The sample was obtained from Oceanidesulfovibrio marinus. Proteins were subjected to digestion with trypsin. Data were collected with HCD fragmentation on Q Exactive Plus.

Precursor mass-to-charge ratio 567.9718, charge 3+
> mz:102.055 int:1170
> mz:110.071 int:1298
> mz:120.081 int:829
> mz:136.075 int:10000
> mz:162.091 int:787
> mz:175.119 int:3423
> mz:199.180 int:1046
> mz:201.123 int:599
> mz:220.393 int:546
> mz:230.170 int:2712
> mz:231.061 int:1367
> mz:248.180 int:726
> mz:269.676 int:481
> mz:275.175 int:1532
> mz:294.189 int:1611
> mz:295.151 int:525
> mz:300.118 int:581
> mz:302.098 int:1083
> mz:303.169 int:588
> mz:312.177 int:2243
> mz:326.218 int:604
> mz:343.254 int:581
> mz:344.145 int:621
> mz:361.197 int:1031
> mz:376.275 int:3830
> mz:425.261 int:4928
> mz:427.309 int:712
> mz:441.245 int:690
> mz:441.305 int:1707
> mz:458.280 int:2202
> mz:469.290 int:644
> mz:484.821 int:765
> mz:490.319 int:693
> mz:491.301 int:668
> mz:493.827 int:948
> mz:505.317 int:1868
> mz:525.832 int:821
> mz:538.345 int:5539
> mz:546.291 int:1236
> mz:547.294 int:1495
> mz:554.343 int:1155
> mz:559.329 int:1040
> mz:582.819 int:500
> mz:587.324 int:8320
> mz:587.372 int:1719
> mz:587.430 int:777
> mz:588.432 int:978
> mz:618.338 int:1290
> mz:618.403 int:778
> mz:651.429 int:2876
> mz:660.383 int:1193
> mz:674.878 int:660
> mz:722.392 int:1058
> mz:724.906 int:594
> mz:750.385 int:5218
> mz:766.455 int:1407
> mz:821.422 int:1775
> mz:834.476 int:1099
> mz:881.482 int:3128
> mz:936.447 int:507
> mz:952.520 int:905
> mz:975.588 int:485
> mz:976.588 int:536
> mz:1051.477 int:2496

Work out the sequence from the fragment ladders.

Precursor at m/z 567.9718 and 3+, hence neutral mass 1700.894 Da.

y ladder from the C-terminus, baseline water + proton = 19.018:
y1 175.119: +156.101 = R
y2 312.177: +137.058 = H
y3 425.261: +113.084 = L/I
y4 538.345: +113.084 = L/I
y5 651.429: +113.084 = L/I
y6 766.455: +115.026 = D
y7 881.482: +115.027 = maybe D
y8 952.520: +71.038 = A
From the final y ion to the whole peptide (MH+): 749.38 = a gap, left open

b-ion series, N-terminus onward, starting at 1.007 (a proton):
b1 343.254: +342.247 = L/I with the terminal +229.16
b2 458.280: +115.026 = D
b3 587.324: +129.044 = E
b4 750.385: +163.061 = Y
b5 821.422: +71.037 = A
b6 936.447: +115.025 = maybe D
b7 1051.477: +115.030 = D

So far the sequence reads (tmt)-LDEYA{115.025}DLLLHR, with masses in place of the unread parts. Read L as L or I.

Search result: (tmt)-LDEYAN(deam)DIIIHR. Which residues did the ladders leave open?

Gap 115.025 -> N(deam) (115.027)
Calculated mass 1700.894 Da; observed 1700.894 Da.

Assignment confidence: 99%
Annotated peaks:
* 102.055 = Imm-E
* 110.071 = Imm-H
* 136.075 = Imm-Y
* 175.119 = y1
* 230.170 = tag ion
* 231.061 = internal N(deam)D
* 269.676 = y4 2+
* 295.151 = y2-NH3
* 302.098 = internal AN(deam)D
* 312.177 = y2
* 326.218 = y5 2+
* 343.254 = b1
* 344.145 = internal N(deam)DI
* 425.261 = y3
* 441.245 = y7 2+
* 458.280 = b2
* 538.345 = y4
* 559.329 = a3
* 587.324 = b3
* 651.429 = y5
* 722.392 = a4
* 750.385 = b4
* 766.455 = y6
* 821.422 = b5
* 881.482 = y7
* 936.447 = b6
* 952.520 = y8
* 1051.477 = b7